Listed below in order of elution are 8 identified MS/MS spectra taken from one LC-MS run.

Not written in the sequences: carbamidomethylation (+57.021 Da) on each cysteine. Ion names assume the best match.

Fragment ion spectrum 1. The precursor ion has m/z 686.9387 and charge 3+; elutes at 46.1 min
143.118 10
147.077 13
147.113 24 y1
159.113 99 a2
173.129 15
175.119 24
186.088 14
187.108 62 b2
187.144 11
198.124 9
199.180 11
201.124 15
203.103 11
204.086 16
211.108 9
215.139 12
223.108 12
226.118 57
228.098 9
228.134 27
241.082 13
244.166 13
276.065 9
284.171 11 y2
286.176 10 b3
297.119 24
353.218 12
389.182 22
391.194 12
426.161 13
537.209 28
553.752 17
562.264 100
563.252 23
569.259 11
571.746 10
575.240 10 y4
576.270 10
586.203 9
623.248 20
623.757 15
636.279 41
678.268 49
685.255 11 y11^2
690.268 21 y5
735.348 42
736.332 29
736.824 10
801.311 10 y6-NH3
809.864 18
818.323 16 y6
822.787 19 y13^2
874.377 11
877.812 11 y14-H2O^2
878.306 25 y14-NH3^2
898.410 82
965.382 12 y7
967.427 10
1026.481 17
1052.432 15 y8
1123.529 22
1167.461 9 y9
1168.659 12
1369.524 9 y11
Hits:
1. SVVQCDSDDSFQDCMHK isolated at M+1 (secure)
Modifications: only the fixed ones
Elemental formula: C81H124N24O33S3
Cleavages seen: 12 of 16
Observed mass: 2057.794 Da (M+1 peak)

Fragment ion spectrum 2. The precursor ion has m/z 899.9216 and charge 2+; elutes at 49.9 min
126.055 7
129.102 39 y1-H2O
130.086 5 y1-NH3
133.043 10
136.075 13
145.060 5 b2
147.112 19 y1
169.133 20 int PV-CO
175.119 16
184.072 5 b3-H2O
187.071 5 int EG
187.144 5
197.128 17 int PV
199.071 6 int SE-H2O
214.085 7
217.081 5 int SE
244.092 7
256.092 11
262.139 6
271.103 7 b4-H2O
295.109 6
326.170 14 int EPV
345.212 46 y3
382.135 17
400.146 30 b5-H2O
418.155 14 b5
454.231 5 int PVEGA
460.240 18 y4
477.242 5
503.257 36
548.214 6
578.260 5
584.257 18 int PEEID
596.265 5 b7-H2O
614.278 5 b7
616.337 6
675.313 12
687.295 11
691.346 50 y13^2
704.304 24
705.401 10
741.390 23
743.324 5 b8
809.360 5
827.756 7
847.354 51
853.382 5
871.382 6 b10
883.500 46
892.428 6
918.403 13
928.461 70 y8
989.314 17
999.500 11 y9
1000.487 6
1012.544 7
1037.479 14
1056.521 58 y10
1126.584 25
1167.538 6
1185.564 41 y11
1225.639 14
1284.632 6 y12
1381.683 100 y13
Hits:
1. GSGSEPVEGAPEEIDPTK (secure)
Modifications: none
Elemental formula: C75H119N19O32
Cleavages seen: 10 of 17
Observed mass: 1797.829 Da

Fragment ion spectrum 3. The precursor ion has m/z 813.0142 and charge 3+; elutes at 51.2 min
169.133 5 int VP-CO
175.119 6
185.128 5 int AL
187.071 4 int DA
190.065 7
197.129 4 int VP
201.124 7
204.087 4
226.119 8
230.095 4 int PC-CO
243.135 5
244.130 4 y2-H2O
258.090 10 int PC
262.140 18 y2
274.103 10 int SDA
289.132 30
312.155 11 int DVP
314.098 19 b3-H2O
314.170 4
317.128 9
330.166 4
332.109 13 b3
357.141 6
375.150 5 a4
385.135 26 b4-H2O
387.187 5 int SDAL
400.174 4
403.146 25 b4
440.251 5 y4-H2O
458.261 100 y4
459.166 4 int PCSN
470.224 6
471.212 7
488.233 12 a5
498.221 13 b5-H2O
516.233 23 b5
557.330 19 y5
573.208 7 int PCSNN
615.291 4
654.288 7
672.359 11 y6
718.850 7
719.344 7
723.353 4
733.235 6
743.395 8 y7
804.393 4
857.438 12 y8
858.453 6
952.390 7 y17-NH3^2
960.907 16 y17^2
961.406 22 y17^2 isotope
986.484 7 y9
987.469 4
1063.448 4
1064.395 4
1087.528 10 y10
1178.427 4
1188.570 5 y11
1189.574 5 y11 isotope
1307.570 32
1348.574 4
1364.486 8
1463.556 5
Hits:
1. ESDALPCSNNCTTENADVPVDK isolated at M+1 (secure)
Modifications: only the fixed ones
Elemental formula: C96H154N28O42S2
Cleavages seen: 12 of 21
Observed mass: 2436.021 Da (M+1 peak)

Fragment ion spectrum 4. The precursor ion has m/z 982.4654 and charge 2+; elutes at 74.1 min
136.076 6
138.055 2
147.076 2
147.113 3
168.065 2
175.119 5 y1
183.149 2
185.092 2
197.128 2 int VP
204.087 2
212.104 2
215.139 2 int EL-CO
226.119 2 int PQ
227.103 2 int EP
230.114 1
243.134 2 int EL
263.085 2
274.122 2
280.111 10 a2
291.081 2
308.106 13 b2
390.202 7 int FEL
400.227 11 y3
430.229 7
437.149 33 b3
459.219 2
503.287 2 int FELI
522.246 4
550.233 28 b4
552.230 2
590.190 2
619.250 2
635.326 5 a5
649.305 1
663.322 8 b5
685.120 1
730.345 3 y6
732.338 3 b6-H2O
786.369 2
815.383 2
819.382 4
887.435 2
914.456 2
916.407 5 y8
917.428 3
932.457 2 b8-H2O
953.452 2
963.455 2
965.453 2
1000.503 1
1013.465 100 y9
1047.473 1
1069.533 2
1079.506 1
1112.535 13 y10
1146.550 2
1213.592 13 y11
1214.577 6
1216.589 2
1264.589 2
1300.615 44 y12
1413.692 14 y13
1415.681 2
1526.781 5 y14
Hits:
1. CFELISTVPGENSEPQR isolated at M+1 (secure)
Modifications: only the fixed ones
Elemental formula: C83H131N23O30S
Cleavages seen: 11 of 16
Observed mass: 1962.916 Da (M+1 peak)

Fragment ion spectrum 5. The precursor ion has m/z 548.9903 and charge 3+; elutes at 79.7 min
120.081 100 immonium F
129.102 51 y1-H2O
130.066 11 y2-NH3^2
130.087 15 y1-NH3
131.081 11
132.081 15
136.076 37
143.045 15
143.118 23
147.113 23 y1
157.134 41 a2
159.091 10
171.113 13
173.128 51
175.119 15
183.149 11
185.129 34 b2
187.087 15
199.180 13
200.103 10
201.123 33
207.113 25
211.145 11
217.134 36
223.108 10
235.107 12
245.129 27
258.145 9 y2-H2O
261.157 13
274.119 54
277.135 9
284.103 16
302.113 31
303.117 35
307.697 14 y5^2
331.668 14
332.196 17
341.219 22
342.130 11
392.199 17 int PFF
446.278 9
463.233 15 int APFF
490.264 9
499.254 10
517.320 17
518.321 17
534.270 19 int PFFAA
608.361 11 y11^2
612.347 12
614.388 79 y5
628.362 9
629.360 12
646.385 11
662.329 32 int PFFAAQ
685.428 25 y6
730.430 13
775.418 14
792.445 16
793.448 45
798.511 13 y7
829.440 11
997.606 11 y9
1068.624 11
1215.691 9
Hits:
1. IAPFFAAQLAPLKEK isolated at M+1 (secure)
Modifications: none
Elemental formula: C80H126N18O19
Cleavages seen: 7 of 14
Observed mass: 1643.949 Da (M+1 peak)

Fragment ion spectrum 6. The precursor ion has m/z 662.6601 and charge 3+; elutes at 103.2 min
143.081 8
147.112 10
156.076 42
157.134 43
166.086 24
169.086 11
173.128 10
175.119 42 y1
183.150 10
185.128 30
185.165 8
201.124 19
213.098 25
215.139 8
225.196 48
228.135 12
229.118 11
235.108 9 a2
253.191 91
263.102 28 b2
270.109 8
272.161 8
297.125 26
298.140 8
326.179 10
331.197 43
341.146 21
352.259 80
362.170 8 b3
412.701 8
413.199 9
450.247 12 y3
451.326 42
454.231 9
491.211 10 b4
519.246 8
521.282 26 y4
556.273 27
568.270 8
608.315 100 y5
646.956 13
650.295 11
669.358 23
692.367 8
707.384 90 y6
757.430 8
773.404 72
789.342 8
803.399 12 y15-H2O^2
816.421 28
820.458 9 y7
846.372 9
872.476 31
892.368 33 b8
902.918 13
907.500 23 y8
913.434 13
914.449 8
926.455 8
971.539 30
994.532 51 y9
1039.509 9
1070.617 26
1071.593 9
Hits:
1. FDVESADQVSSIVSAFQR isolated at M+1 (secure)
Modifications: none
Elemental formula: C86H133N23O31
Cleavages seen: 12 of 17
Observed mass: 1984.958 Da (M+1 peak)

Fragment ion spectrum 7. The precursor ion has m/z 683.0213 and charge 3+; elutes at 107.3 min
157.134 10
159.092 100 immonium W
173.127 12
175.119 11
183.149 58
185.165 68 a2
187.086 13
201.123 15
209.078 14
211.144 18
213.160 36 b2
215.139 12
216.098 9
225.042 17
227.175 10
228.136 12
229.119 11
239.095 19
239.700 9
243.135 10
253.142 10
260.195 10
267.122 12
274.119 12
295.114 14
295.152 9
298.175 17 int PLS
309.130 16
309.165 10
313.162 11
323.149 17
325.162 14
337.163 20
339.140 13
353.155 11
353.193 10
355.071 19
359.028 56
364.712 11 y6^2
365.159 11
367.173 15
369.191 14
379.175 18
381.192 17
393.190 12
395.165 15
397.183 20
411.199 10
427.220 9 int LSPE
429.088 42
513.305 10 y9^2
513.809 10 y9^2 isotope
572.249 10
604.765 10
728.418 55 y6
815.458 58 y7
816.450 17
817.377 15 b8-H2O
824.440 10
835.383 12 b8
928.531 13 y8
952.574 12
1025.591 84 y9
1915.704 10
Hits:
1. LVGSFEDSWPLSPELLEK isolated at M+1 (probable)
Modifications: none
Elemental formula: C95H144N20O30
Cleavages seen: 6 of 17
Observed mass: 2046.042 Da (M+1 peak)

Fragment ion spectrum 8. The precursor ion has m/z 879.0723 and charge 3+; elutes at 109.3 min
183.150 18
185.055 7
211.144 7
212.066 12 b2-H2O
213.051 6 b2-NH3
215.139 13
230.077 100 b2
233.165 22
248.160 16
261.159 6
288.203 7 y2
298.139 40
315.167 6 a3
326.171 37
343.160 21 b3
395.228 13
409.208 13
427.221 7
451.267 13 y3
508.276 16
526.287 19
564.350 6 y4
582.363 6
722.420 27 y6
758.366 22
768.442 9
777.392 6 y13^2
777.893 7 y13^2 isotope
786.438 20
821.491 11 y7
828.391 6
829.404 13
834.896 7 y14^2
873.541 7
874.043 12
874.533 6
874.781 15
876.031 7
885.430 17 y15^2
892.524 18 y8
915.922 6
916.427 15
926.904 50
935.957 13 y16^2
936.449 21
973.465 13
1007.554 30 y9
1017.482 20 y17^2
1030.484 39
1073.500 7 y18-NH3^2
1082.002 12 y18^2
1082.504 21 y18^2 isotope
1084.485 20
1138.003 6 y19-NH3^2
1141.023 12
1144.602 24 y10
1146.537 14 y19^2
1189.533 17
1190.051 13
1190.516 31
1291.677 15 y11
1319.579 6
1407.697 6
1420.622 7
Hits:
1. DNIEEYTTDFDFHDAVSAIYLR isolated at M+1 (secure)
Modifications: none
Elemental formula: C118H168N28O41
Cleavages seen: 17 of 21
Observed mass: 2634.195 Da (M+1 peak)

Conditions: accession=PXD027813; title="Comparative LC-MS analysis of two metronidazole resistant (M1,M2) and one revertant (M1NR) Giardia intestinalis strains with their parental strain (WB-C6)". In terms of species, the sample is from Giardia lamblia ATCC 50803. Experimental condition: material: trophozoite cells; medium: TYI-S-33; strain: WB-C6; genotype: parental, metronidazole sensitive. The peptides come from proteins digested with trypsin. MS2 spectra: HCD, acquired on Q Exactive Plus.